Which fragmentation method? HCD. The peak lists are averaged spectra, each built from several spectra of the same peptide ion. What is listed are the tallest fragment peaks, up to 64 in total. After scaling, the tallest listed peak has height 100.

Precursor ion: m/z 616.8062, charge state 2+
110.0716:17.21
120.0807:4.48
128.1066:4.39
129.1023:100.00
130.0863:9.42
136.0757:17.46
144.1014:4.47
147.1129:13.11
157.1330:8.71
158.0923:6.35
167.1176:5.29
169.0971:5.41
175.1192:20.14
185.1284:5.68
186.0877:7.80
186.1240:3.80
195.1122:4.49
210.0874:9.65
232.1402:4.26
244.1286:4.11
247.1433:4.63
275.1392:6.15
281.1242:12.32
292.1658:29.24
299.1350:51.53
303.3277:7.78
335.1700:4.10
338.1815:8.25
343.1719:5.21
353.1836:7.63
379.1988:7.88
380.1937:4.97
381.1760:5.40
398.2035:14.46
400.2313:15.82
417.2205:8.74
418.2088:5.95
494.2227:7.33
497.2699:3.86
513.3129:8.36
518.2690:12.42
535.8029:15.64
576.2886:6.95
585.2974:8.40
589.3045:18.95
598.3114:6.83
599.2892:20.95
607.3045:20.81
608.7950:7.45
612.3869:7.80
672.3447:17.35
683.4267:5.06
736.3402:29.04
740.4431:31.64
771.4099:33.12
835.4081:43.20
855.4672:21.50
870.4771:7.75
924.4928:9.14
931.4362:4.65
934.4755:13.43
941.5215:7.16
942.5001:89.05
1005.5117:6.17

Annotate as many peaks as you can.
158.0923 = y1-NH3, 175.1192 = y1, 186.0877 = internal-GGA, 210.0874 = b2-H2O, 232.1402 = y2, 281.1242 = b3-H2O, 299.1350 = b3, 343.1719 = y4-NH3, 380.1937 = b4-H2O, 381.1760 = b4-NH3, 398.2035 = b4, 417.2205 = y5, 418.2088 = y9++, 497.2699 = b5, 518.2690 = y6, 589.3045 = y7, 672.3447 = y8-CH4SO, 736.3402 = y8, 771.4099 = y9-CH4SO, 835.4081 = y9, 870.4771 = y10-CH4SO, 934.4755 = y10, 941.5215 = y11-CH4SO, 1005.5117 = y11

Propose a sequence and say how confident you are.
(+42.01)-ANAVVM(+15.99)ATGGAGR
Posterior probability: 99%

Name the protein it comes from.
Fumarate reductase flavoprotein subunit (frdA, P00363), residues 186 to 198.

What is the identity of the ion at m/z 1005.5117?
The signal at m/z 1005.5117 is annotated y11: the last 11 residues (AVVMATGGAGR), charge 1+.

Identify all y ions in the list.
y1, y2, y5, y6, y7, y8, y9, y10 and y11.

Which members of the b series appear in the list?
b3, b4 and b5.